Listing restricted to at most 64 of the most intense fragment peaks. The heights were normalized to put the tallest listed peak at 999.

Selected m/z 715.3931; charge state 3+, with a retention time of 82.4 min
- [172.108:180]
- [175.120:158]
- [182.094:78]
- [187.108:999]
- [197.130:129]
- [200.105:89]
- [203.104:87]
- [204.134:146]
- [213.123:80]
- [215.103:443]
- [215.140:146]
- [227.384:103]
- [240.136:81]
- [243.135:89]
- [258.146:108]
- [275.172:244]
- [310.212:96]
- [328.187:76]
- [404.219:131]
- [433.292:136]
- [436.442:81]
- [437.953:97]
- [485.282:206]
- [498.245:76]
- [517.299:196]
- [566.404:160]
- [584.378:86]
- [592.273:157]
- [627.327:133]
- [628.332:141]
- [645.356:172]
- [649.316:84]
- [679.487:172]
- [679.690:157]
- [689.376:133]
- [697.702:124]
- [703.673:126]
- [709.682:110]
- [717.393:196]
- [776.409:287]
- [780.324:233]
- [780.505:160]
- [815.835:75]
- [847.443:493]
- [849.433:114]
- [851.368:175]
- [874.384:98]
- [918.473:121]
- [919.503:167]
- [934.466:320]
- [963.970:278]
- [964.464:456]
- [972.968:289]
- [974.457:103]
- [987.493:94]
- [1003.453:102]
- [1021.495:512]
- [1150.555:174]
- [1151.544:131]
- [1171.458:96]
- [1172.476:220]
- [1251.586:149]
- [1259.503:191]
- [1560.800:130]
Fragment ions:
mz,ion
204.13,y2+
275.17,y3+
404.22,y4+
517.30,y5+
645.36,y6+
847.44,y8+
934.47,y9+
1021.50,y10+
1150.56,y11+
1251.59,y12+
1560.80,y15+
215.10,b2+
328.19,b3+
584.38,b5+
780.51,b7+
258.15,y3-NH3+
628.33,y6-NH3+
187.11,a2+
172.11,int. AQ-CO
197.13,int. PV
200.11,int. AQ
215.14,int. IT
243.14,int. LE
310.21,int. PVI
Potential peptides: {"DVIKKPVITESSMAQLEAGK": "99%"}
Modified residues: none
Molecular formula: C93H162N24O31S
Bonds covered: 14 of 19
Source protein: Large ribosomal subunit protein uL23 (rplW, Q04MN4)
Residues: 5-24
Species: Streptococcus pneumoniae
Observed mass: 2143.157 Da

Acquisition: Derived from Streptococcus pneumoniae D39. Sample conditions: strain: D39; material: cell lysate; medium: C+Y medium; time: exponential phase (OD600 0.2); extract: GFP-Trap pull-down. The protease here was trypsin. Instrument: Orbitrap Exploris 480.